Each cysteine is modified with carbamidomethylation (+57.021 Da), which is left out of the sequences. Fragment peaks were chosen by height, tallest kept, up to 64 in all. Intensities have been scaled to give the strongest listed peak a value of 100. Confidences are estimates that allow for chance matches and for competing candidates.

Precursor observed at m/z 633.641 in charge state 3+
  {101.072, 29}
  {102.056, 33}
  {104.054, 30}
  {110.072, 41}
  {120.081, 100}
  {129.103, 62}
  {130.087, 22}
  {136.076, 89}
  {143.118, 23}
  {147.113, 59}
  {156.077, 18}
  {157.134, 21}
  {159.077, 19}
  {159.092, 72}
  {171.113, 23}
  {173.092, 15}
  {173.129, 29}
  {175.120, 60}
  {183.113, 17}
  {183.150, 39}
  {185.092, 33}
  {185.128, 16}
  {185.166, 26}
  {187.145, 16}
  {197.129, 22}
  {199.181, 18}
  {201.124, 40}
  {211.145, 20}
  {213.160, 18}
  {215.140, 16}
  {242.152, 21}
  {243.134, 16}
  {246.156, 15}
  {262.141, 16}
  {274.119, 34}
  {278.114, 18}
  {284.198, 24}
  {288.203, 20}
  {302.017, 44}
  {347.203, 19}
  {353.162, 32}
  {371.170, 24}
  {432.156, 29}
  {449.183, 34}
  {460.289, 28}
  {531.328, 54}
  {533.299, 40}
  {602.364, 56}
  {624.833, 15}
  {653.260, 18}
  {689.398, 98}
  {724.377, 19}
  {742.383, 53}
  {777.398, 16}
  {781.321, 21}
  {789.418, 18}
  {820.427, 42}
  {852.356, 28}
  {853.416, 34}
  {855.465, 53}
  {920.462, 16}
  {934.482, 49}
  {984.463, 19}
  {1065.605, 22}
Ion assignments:
ion	m/z
y1 +R	175.120
y2 +A	246.156
y3 +T	347.203
y4 +L	460.289
y5 +A	531.328
y6 +A	602.364
y7 +S	689.398
y8 +M	820.427
y9 +N	934.482
b2 +YN	278.114
b5 +EVM[+15.9949]	653.260
b6 +Q	781.321
b7 +A	852.356
immonium Q	101.072
immonium E	102.056
immonium M	104.054
immonium Y	136.076
Putative peptide: YNEVM[+15.9949]QALNMSAALTAR
Estimated confidence: confident, 99%
Other contenders: none
Modified residues: oxidation on M5; Calculated mass: 1897.9026 Da; Cleavages seen: 13 of 16; From protein: Ryanodine receptor 2 (RYR2, Q92736); Residues: 1944-1960; Stretches of unproven order: Y1-N2, E3-M5

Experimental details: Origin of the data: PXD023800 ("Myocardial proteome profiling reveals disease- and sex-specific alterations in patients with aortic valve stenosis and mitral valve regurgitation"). The sample originates from Homo sapiens. Experimental condition: run type: pooled QC; method: Q Exactive HF-X, label-free data-dependent acquisition, unfractionated. Digestion protease: trypsin. The technique used to fragment the peptides was HCD.